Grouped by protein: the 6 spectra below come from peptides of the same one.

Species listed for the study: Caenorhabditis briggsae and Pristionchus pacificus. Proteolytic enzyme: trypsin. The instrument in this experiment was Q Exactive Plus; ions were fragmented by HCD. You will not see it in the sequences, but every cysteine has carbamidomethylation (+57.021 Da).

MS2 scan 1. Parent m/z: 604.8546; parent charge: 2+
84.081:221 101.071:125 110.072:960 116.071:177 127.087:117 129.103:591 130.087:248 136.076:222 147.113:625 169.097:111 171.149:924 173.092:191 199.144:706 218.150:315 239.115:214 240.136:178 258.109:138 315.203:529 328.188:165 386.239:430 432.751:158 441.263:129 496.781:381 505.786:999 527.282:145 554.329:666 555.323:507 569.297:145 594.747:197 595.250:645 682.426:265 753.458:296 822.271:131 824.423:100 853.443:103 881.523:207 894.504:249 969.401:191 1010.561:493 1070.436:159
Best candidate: VVEQAKPAAPAK
Estimated confidence: 99%
Interpreted peaks: y1 (147.11), y2 (218.15), y3 (315.20), y4 (386.24), y6 (554.33), y7 (682.43), y8 (753.46), y9 (881.52), y9 2+ (441.26), y10 (1010.56), y10 2+ (505.79), y11 2+ (555.32), b2 (199.14), b3 (328.19), b5 (527.28), b9 (894.50), y1-H2O (129.10), y1-NH3 (130.09), y9-NH3 2+ (432.75), y10-H2O 2+ (496.78), a2 (171.15), internal PA (169.10), internal PAA (240.14), internal EQ (258.11), immonium K-NH3 (84.08), immonium Q (101.07)

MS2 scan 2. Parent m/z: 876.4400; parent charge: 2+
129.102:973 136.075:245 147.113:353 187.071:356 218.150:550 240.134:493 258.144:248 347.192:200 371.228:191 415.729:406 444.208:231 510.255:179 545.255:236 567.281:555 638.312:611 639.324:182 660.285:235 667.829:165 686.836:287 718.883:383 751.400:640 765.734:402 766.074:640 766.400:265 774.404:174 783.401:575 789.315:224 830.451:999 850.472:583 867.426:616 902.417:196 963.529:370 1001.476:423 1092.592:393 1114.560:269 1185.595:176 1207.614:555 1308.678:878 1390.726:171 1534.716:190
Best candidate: GEEKTDEIVIAGYEAK
Estimated confidence: 99%
Interpreted peaks: y1 (147.11), y2 (218.15), y3 (347.19), y4 (510.26), y5 (567.28), y6 (638.31), y7 (751.40), y8 (850.47), y10 (1092.59), y11 (1207.61), y12 (1308.68), y13 2+ (718.88), y14 2+ (783.40), b2 (187.07), b4 (444.21), b5 (545.26), b6 (660.29), b7 (789.32), b8 (902.42), b9 (1001.48), b10 (1114.56), b11 (1185.60), b14 (1534.72), y1-H2O (129.10), y14-H2O 2+ (774.40), p-H2O 2+ (867.43), internal EK-H2O (240.13), internal EK (258.14), immonium Y (136.08)

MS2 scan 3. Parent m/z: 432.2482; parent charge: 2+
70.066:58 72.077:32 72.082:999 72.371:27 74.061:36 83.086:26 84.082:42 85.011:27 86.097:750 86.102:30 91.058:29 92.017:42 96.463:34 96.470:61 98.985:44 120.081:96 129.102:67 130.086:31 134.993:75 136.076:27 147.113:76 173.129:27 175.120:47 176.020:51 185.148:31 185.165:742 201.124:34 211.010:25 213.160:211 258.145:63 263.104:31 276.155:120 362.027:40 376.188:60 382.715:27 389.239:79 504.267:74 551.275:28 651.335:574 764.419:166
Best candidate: VLFDIEK
Estimated confidence: 99%
Interpreted peaks: y1 (147.11), y2 (276.16), y3 (389.24), y4 (504.27), y5 (651.34), y6 (764.42), y6 2+ (382.72), b2 (213.16), y1-H2O (129.10), y1-NH3 (130.09), y2-H2O (258.15), a2 (185.17), internal FD (263.10), internal LFD (376.19), immonium V (72.08), immonium K-NH3 (84.08), immonium L/I (86.10), immonium F (120.08)

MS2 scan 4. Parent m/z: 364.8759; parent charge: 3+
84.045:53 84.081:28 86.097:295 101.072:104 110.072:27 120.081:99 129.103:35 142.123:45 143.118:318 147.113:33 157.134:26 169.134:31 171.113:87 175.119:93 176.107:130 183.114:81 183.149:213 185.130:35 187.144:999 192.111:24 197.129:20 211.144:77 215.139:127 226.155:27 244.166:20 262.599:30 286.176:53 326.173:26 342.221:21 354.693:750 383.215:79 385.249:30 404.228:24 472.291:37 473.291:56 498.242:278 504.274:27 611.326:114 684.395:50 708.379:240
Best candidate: TIAVPIDAHR
Estimated confidence: 99%
Interpreted peaks: y1 (175.12), y3 (383.22), y3 2+ (192.11), y4 (498.24), y5 (611.33), y6 (708.38), y6 2+ (354.69), y7 2+ (404.23), b2 (215.14), b3 (286.18), b4 (385.25), b2-H2O (197.13), a2 (187.14), internal AV-CO (143.12), internal IA-CO (157.13), internal AV (171.11), internal PI-CO (183.15), internal IA (185.13), internal PI (211.14), internal PID (326.17), immonium L/I (86.10), immonium H (110.07)

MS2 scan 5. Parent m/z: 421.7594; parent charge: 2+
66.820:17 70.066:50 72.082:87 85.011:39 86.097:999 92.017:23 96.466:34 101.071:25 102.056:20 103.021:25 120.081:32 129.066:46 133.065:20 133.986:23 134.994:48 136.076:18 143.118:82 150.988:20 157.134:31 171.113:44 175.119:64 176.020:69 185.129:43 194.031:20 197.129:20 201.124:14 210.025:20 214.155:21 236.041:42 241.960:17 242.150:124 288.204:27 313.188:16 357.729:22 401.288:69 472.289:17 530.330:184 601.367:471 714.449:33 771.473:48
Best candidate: AGIAEILR
Estimated confidence: 99%
Interpreted peaks: y1 (175.12), y2 (288.20), y3 (401.29), y4 (530.33), y5 (601.37), y6 (714.45), y6 2+ (357.73), y7 (771.47), b2 (129.07), b3 (242.15), b4 (313.19), a2 (101.07), a3 (214.16), internal GI-CO (143.12), internal IA-CO (157.13), internal GI (171.11), internal IA (185.13), immonium L/I (86.10), immonium E (102.06)

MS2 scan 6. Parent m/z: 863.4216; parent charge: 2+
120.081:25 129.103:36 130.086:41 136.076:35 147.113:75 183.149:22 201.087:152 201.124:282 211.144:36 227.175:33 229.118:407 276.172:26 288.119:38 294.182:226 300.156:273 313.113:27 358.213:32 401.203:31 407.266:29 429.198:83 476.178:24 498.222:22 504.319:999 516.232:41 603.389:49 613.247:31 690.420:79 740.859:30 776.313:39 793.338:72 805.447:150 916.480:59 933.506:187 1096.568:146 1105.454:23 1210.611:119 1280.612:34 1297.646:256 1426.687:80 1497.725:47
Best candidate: DLAESNYQDSVPIFK
Estimated confidence: 99%
Interpreted peaks: y1 (147.11), y2 (294.18), y3 (407.27), y4 (504.32), y5 (603.39), y6 (690.42), y7 (805.45), y8 (933.51), y9 (1096.57), y10 (1210.61), y11 (1297.65), y12 (1426.69), y13 (1497.73), b2 (229.12), b3 (300.16), b4 (429.20), b5 (516.23), b7 (793.34), y1-H2O (129.10), y1-NH3 (130.09), y2-H2O (276.17), y8-NH3 (916.48), y11-NH3 (1280.61), y13-NH3 2+ (740.86), b5-H2O (498.22), b6-NH3 (613.25), b7-NH3 (776.31), b10-H2O (1105.45), a2 (201.12), a4 (401.20), internal PI-CO (183.15), internal AE (201.09), internal PI (211.14), internal AES (288.12), internal PIF (358.21), immonium F (120.08), immonium Y (136.08)

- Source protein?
  Vgln-1 (WBGene00273756, A0A2A6B6I8, Pristionchus pacificus).

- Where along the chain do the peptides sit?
  AGIAEILR (306-313), DLAESNYQDSVPIFK (546-560), VLFDIEK (645-651), TIAVPIDAHR (938-947), GEEKTDEIVIAGYEAK (1053-1068), VVEQAKPAAPAK (1172-1183).

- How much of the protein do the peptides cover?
  The peptides include 68 of the 1225 residues of the protein (6%).